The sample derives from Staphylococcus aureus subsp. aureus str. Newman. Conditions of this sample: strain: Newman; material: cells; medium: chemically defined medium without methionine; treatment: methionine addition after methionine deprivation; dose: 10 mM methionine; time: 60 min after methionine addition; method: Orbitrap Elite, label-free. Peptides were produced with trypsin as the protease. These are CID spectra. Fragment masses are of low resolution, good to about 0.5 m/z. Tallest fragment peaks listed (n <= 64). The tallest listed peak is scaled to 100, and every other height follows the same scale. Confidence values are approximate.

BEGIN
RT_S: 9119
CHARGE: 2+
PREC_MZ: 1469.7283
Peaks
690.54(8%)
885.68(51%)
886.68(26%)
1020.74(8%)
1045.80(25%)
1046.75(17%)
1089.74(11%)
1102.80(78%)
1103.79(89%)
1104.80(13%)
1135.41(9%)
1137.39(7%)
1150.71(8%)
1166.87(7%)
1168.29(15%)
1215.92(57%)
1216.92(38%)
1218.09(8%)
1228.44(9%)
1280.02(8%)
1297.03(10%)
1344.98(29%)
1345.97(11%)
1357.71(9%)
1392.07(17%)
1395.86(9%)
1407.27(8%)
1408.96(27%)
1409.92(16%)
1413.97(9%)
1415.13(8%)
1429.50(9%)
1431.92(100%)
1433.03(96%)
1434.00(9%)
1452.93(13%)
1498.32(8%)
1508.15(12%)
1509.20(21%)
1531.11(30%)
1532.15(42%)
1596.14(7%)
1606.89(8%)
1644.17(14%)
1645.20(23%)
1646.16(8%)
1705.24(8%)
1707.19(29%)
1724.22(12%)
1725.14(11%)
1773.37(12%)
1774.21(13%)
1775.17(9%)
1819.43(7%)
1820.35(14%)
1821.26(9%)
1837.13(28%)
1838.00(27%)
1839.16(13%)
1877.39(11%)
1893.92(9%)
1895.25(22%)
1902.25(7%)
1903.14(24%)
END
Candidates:
1. IQEELNYFEEIVSEIGC[Carbamidomethyl]PVIDVSQK (confidence 0.90)
PTMs: carbamidomethylation on C17
Elemental formula: C130H204N30O45S
Share of listed intensity explained: 53%
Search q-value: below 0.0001
Source protein: Putative pyruvate, phosphate dikinase regulatory protein (NWMN_1466, A6QHA6)
Position in protein: 229-253
Species: Staphylococcus aureus
Neutral mass: 2937.442 Da
Order not fixed by the main ion series: I1-F8, P18-K25
Marked peaks: 885.68 y8 | 886.68 y8 13C | 1020.74 b8-NH3 | 1045.80 y9 | 1046.75 y9 13C | 1102.80 y10 | 1166.87 b9 | 1215.92 y11 | 1216.92 y11 13C | 1344.98 y12 | 1345.97 y12 13C | 1408.96 b11 | 1409.92 b11 13C | 1431.92 y13 | 1433.03 y13 13C | 1531.11 y14 | 1644.17 y15 | 1837.13 b15 | 1838.00 b15 13C | 1902.25 y17